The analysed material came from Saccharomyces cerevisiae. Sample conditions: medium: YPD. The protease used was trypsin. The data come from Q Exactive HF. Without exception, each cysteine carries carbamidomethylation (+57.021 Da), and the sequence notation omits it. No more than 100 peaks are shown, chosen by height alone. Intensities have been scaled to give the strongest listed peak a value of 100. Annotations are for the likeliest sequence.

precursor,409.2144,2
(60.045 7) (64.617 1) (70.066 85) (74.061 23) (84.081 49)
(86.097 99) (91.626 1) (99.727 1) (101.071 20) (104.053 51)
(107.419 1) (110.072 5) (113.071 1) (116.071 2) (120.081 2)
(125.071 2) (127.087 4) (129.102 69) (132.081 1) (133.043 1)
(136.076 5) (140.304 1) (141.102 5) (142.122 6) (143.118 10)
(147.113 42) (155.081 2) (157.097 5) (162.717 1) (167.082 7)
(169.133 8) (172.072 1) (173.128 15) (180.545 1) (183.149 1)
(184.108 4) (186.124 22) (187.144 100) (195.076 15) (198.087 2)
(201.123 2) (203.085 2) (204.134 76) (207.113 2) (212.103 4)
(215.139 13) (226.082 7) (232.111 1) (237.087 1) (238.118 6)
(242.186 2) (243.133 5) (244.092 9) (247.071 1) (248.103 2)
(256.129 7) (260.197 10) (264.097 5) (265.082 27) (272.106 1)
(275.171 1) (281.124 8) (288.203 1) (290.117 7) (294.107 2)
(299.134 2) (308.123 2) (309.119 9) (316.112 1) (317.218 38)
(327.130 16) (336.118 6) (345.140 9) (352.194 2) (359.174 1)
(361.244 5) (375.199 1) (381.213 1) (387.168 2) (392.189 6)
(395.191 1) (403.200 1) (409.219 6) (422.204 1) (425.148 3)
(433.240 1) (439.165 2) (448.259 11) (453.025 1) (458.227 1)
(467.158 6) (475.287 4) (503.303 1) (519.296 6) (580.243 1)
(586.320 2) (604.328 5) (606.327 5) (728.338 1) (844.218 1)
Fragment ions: 60.05 (immonium S) | 70.07 (immonium P) | 84.08 (immonium K-NH3) | 86.10 (immonium L/I) | 104.05 (immonium M) | 129.10 (y1-H2O) | 147.11 (y1) | 184.11 (a2) | 186.12 (y2-H2O) | 195.08 (b2-NH3) | 203.09 (internal-AM) | 204.13 (y2) | 212.10 (b2) | 238.12 (internal-PSA-H2O) | 256.13 (internal-PSA) | 272.11 (internal-SAM-H2O) | 281.12 (b3-H2O) | 290.12 (internal-SAM) | 299.13 (b3) | 317.22 (y3) | 352.19 (y7^2) | 387.17 (internal-PSAM) | 403.20 (internal-SAML) | 448.26 (y4) | 519.30 (y5) | 606.33 (y6)
Sequences that fit:
- NPSAMLGK - very high, 99%
Mods: none; Precursor error: -2.6 ppm; Explained intensity: 59%; Observed mass: 816.414 Da; Residues the ladder does not order: none